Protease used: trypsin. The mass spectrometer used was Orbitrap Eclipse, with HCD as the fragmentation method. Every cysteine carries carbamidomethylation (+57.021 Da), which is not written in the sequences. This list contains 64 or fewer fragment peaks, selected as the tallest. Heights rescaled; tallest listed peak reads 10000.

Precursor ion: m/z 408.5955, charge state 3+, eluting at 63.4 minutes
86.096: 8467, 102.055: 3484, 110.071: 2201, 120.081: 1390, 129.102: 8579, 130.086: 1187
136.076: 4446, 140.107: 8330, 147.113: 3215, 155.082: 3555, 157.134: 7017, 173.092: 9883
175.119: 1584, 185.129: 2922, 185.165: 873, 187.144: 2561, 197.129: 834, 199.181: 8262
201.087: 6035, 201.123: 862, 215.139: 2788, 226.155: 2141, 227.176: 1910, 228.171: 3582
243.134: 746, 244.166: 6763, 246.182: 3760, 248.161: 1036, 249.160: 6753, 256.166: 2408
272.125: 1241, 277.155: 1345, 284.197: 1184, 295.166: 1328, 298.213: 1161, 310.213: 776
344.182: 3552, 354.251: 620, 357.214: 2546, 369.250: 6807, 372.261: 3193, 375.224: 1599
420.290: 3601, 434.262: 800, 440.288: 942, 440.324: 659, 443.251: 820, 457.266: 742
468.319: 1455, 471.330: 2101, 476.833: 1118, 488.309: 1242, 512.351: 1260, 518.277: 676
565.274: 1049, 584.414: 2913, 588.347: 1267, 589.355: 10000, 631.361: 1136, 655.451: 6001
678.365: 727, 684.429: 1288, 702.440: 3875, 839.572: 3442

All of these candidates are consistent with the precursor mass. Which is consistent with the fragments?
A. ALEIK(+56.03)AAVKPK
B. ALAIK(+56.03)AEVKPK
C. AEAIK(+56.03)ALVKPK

(C)
b and y ion matches: 5 for A, 7 for B and 12 for C.

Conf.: 0.90
Ions assigned: 86.096 = immonium L/I; 102.055 = immonium E; 129.102 = y1-H2O; 130.086 = y1-NH3; 147.113 = y1; 173.092 = a2; 201.087 = b2; 226.155 = y2-H2O; 244.166 = y2; 272.125 = b3; 284.197 = y5-NH3²⁺; 354.251 = y3-H2O; 369.250 = int(AIK(+56.03)); 372.261 = y3; 420.290 = y7²⁺; 440.288 = int(AIK(+56.03)A); 468.319 = y8-NH3²⁺; 471.330 = y4; 476.833 = y8²⁺; 512.351 = y9²⁺; 584.414 = y5; 655.451 = y6; 839.572 = y7